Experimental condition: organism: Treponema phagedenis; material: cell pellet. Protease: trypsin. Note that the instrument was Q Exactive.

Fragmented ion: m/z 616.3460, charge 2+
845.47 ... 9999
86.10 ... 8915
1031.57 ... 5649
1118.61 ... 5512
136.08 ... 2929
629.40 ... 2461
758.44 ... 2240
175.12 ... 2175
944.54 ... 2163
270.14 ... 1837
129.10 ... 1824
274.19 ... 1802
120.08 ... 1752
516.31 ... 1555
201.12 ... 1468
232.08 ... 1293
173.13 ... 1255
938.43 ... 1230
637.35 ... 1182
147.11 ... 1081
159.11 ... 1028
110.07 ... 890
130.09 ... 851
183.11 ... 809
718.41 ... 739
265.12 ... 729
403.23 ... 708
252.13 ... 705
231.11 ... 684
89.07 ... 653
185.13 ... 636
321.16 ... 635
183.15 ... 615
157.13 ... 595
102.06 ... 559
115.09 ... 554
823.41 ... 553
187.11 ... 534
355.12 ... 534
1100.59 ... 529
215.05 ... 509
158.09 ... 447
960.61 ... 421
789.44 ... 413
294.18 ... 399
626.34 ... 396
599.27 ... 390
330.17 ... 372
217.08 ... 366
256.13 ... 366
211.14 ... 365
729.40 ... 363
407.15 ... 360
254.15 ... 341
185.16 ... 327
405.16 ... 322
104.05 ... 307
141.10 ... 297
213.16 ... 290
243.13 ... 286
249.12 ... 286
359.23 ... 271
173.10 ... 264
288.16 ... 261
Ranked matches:
#1 ISSVSEIIEVR | secure, 99%
Molecular formula: C53H94N14O19
Theoretical neutral mass: 1230.6820 Da
Share of listed intensity explained: 66%
Bond coverage: 10 of 10
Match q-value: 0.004
Protein match: Phosphoenolpyruvate-protein phosphotransferase (ptsP, A0A0B7H0V0)
Position in protein: 401-411
Precursor neutral mass: 1230.677 Da
Matched peaks:
845.47 ... 9999 = y7
86.10 ... 8915 = L/I immonium
1031.57 ... 5649 = y9
1118.61 ... 5512 = y10
136.08 ... 2929 = ?
629.40 ... 2461 = y5
758.44 ... 2240 = y6
175.12 ... 2175 = y1
944.54 ... 2163 = y8
270.14 ... 1837 = b3-H2O
129.10 ... 1824 = ?
274.19 ... 1802 = y2
120.08 ... 1752 = ?
516.31 ... 1555 = y4
201.12 ... 1468 = b2
232.08 ... 1293 = ?
173.13 ... 1255 = a2
938.43 ... 1230 = ?
637.35 ... 1182 = ?
147.11 ... 1081 = ?
159.11 ... 1028 = int(SV-CO)
110.07 ... 890 = ?
130.09 ... 851 = ?
183.11 ... 809 = b2-H2O
718.41 ... 739 = ?
265.12 ... 729 = ?
403.23 ... 708 = y3
252.13 ... 705 = ?
231.11 ... 684 = ?
89.07 ... 653 = ?
185.13 ... 636 = ?
321.16 ... 635 = ?
183.15 ... 615 = ?
157.13 ... 595 = ?
102.06 ... 559 = E immonium
115.09 ... 554 = ?
823.41 ... 553 = ?
187.11 ... 534 = int(SV)
355.12 ... 534 = ?
1100.59 ... 529 = y10-H2O
215.05 ... 509 = ?
158.09 ... 447 = y1-NH3
960.61 ... 421 = ?
789.44 ... 413 = ?
294.18 ... 399 = ?
626.34 ... 396 = ?
599.27 ... 390 = ?
330.17 ... 372 = int(SEI)
217.08 ... 366 = int(SE)
256.13 ... 366 = ?
211.14 ... 365 = ?
729.40 ... 363 = ?
407.15 ... 360 = ?
254.15 ... 341 = ?
185.16 ... 327 = ?
405.16 ... 322 = ?
104.05 ... 307 = ?
141.10 ... 297 = ?
213.16 ... 290 = ?
243.13 ... 286 = int(EI)
249.12 ... 286 = ?
359.23 ... 271 = ?
173.10 ... 264 = ?
288.16 ... 261 = b3